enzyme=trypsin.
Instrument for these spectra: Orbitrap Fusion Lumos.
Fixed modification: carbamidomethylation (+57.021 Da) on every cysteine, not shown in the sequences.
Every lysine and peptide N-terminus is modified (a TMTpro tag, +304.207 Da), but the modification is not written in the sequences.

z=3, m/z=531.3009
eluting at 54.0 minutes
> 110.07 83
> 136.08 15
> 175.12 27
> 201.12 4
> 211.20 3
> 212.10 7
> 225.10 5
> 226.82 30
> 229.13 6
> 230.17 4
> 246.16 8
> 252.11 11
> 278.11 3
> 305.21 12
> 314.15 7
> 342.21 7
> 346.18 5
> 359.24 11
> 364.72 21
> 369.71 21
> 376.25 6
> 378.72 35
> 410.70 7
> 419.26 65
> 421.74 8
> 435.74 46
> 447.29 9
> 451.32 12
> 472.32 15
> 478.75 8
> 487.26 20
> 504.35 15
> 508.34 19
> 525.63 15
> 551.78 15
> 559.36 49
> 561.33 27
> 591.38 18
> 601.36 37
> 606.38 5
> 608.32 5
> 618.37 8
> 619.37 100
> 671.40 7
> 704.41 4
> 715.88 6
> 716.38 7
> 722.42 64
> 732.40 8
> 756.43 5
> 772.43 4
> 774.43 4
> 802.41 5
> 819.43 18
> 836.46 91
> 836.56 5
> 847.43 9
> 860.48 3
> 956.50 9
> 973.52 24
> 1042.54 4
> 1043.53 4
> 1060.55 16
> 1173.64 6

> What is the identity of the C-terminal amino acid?
Arginine, i.e. R.

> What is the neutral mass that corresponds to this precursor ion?
In daltons, 1590.881, from (m/z − 1.00728) × 3.

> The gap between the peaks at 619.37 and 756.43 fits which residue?
The separation is 137.06, consistent with histidine (H) at residue mass 137.06.

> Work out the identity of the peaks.
175.12  y1
246.16  y2
359.24  y3
472.32  y4
559.36  y5
722.42  y6
836.46  y7
973.52  y8
487.26  y8++
1060.55  y9
1173.64  y10
419.26  b1
619.37  b3
756.43  b4
378.72  b4++
435.74  b5++
229.13  y2-NH3
342.21  y3-NH3
704.41  y6-H2O
819.43  y7-NH3
956.50  y8-NH3
478.75  y8-NH3++
1042.54  y9-H2O
1043.53  y9-NH3
601.36  b3-H2O
369.71  b4-H2O++
551.78  b7-H2O++
608.32  b8-H2O++
504.35  a2
591.38  a3
525.63  prec-NH3+++
201.12  int. LS
225.10  int. SH
252.11  int. HN
278.11  int. NY
110.07  immonium H
136.08  immonium Y
305.21  intact tag

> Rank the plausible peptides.
1) NLSHNYSLLAR (prob. 99%)